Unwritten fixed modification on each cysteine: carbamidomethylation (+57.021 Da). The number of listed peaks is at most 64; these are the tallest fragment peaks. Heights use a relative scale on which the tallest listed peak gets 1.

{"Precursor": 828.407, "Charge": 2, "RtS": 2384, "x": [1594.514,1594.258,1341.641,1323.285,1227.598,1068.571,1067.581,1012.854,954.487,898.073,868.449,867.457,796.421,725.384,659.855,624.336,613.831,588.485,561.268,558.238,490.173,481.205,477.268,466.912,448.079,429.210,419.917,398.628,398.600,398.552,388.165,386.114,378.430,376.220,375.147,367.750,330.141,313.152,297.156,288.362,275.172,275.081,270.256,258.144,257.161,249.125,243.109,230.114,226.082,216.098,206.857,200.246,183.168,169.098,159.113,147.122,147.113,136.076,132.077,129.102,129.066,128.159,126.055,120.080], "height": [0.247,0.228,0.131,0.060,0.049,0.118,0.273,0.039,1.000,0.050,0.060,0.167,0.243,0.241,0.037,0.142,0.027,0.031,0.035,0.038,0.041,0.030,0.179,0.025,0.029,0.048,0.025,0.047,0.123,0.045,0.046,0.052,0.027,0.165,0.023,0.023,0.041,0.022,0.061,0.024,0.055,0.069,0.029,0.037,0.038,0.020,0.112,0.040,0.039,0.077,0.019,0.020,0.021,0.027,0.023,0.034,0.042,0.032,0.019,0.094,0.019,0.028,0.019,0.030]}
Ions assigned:
147.113  y1
275.172  y2
376.220  y3
477.268  y4
624.336  y5
725.384  y6
796.421  y7
867.457  y8
954.487  y9
1067.581  y10
1227.598  y11
1341.641  y12
429.210  b4
129.102  y1-18
257.161  y2-18
258.144  y2-17
169.098  b2-18
297.156  b3-18
159.113  a2
216.098  int. SQ
230.114  int. TQ
243.109  int. QN
249.125  int. TF
275.081  int. NC
330.141  int. SQN
388.165  int. NCI
490.173  int. SQNC
120.080  Imm-F
Peptide: VSQNCISAATFTTQK
Match confidence: 0.99
Modified residues: only the fixed ones
Elemental formula: C69H114N20O25S
Calculated mass: 1654.7985 Da
Matched intensity: 67%
Cleavages seen: 12 of 14
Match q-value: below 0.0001
From protein: Ubiquitin carboxyl-terminal hydrolase (A0A3Q0KLB4)
Position in protein: 2-16
Taxon: Schistosoma mansoni
Measured neutral mass: 1654.799 Da
Order not fixed by the main ion series: V1-Q3

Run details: Taxon: Schistosoma mansoni. Sample details: material: esophageal fragment; time: adult, 45 days after mouse infection. The proteins underwent trypsin digestion.